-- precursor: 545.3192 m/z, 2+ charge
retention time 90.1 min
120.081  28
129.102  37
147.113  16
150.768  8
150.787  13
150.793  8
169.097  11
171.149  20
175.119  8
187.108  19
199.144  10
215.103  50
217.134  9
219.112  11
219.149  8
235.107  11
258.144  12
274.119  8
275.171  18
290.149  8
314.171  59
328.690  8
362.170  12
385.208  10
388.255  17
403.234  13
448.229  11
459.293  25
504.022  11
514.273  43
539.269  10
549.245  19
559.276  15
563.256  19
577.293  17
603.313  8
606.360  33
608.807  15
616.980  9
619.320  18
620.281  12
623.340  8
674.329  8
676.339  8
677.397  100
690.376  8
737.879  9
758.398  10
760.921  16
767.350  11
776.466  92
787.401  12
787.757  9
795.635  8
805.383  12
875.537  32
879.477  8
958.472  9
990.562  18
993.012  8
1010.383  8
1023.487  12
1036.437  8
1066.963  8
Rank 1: VDVVAFALQK [99%]
Modified residues: none
Theoretical neutral mass: 1088.6230 Da
Backbone bonds with an ion: 9 of 9
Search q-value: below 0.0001
Protein match: Rhodanese domain-containing protein (CHLRE_06g271200v5, A0A2K3DNE4)
Protein positions: 437-446
Residues whose order the peaks leave open: none
Interpreted peaks: 120.08 F immonium, 129.10 y1-18, 147.11 y1, 171.15 int VV-28, 187.11 a2, 199.14 int VV, 215.10 b2, 219.11 int AF, 258.14 y2-17, 275.17 y2, 290.15 int AFA, 314.17 b3, 385.21 int DVVA, 388.26 y3, 403.23 int AFAL, 459.29 y4, 606.36 y5, 677.40 y6, 776.47 y7, 875.54 y8, 990.56 y9

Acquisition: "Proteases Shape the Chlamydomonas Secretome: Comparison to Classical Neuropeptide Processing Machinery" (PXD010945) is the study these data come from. organism=Chlamydomonas reinhardtii. Sample conditions: material: soluble secretome of mating gametes; extract: SDS-PAGE gel slice, tryptic digest. The proteins had been digested by trypsin. Run on Orbitrap Fusion.